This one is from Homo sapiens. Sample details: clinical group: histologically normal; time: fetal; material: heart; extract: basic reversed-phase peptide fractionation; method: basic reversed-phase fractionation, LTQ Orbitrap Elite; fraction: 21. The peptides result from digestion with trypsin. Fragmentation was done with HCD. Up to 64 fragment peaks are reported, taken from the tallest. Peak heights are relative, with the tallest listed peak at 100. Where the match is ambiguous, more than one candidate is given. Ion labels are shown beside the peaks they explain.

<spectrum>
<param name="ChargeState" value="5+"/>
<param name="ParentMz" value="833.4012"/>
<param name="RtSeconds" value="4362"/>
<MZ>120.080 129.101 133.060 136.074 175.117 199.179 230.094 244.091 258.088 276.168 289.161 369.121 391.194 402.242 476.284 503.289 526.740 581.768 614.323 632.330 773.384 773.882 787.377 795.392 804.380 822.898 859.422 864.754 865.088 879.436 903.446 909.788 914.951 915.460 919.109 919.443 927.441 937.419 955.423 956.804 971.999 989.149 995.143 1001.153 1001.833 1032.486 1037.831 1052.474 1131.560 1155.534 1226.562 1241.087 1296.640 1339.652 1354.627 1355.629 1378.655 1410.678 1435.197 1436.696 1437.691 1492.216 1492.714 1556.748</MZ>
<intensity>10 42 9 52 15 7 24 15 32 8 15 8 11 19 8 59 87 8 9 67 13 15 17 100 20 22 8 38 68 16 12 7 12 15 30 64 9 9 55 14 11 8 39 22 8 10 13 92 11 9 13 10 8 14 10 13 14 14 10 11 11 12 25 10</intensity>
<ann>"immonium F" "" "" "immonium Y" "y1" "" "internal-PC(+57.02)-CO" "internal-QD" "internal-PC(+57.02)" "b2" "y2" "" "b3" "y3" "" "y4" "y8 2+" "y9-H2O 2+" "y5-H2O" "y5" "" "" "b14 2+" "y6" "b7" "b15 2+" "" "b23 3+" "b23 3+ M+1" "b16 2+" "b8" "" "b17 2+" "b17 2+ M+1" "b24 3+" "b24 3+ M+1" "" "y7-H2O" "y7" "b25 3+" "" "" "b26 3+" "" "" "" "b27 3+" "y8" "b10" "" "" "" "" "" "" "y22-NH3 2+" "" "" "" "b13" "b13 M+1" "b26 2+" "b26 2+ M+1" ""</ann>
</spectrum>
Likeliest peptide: KFDLGQDVIDFTGHALALYRTDDYLDQPC(+57.02)YETINR
Assignment confidence: 99%
Other possibilities: none close
Chemical formula: C185H276N48O60S; Theoretical neutral mass: 4161.9742 Da; Protein match: Rab GDP dissociation inhibitor beta (GDI2, P50395); Precursor neutral mass: 4161.970 Da